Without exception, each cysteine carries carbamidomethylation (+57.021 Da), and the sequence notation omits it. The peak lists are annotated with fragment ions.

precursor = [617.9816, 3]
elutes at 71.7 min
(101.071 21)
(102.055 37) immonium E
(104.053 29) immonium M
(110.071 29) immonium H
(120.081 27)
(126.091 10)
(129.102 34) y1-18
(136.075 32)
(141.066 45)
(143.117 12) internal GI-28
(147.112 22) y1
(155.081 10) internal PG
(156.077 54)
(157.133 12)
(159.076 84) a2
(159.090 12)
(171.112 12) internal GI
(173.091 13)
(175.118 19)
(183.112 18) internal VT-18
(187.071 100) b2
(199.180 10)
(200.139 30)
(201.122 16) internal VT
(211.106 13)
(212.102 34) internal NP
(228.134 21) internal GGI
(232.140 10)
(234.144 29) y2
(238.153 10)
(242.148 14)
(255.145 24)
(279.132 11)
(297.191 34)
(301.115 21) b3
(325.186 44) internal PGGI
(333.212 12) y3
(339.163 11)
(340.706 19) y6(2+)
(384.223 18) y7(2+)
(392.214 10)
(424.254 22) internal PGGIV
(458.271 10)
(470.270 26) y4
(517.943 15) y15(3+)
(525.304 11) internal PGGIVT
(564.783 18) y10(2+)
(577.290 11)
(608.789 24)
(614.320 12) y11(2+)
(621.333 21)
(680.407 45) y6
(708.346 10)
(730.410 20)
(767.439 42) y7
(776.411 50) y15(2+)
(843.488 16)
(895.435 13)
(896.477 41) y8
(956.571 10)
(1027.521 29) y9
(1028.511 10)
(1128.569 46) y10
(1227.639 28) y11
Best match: GENPGGIVTMESPIHVSK, almost certain, 99%
Formula: C79H130N22O27S
Calculated mass: 1850.9196 Da
From protein: KOW domain-containing protein (MARPO_0064s0052, A0A2R6WR84)
Position in protein: 61-78
Precursor neutral mass: 1850.923 Da

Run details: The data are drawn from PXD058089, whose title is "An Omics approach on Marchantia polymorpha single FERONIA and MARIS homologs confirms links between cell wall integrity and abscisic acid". The analysed material came from Marchantia polymorpha. Sample details: run type: fraction series; material: thallus with rhizoids; pooled conditions: Tak-1, Tak-2, Mpfer-1, Mpmri-1; extract: strong cation exchange fractionation; fraction: SCX fraction 7. The enzyme used for digestion was trypsin. Precursors were fragmented using HCD; instrument: Q Exactive Plus.